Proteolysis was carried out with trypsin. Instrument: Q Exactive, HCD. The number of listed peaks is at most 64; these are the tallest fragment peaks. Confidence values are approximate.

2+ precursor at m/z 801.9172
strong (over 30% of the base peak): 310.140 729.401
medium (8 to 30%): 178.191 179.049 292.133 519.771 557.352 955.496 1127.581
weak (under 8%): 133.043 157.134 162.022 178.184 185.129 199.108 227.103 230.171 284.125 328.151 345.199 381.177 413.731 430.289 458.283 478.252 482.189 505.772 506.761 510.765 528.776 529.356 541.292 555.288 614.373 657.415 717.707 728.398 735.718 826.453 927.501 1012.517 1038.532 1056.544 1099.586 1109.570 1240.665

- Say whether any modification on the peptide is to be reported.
  Yes; a TMT 6/10/11-plex tag on the N-terminus and carbamidomethylation on C13.

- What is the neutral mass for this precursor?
  In daltons, 1601.820, from (m/z − 1.00728) × 2.

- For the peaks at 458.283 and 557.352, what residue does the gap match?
  The gap comes to 99.069. The residue that fits is valine (V), residue mass 99.068.

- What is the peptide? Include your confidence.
  1. (+229.16)-DIVGDPETALALC(+57.02) - 99%

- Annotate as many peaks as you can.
  729.401: b5 | 310.140: internal PET-18 | 179.049: y1 | 292.133: y2 | 955.496: b7 | 557.352: b3 | 1127.581: b9 | 227.103: internal PE | 458.283: b2 | 1038.532: b8-18 | 614.373: b4 | 328.151: internal PET | 345.199: b1 | 1056.544: b8 | 185.129: internal AL | 157.134: internal AL-28 | 133.043: imm. C(cam) | 1109.570: b9-18 | 430.289: a2 | 230.171: intact tag | 199.108: internal PE-28 | 927.501: a7 | 1240.665: b10 | 826.453: b6 | 1099.586: a9 | 529.356: a3

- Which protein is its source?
  Isoform 2C2A of Collagen alpha-2(VI) chain (COL6A2, P12110-2), residues 906 to 918.

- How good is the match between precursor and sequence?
  The calculated value is m/z 801.9160, and the resulting error is +1.5 ppm.

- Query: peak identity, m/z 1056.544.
  The ion observed at m/z 1056.544 is b8. It represents the first 8 residues (DIVGDPET), charge 1+.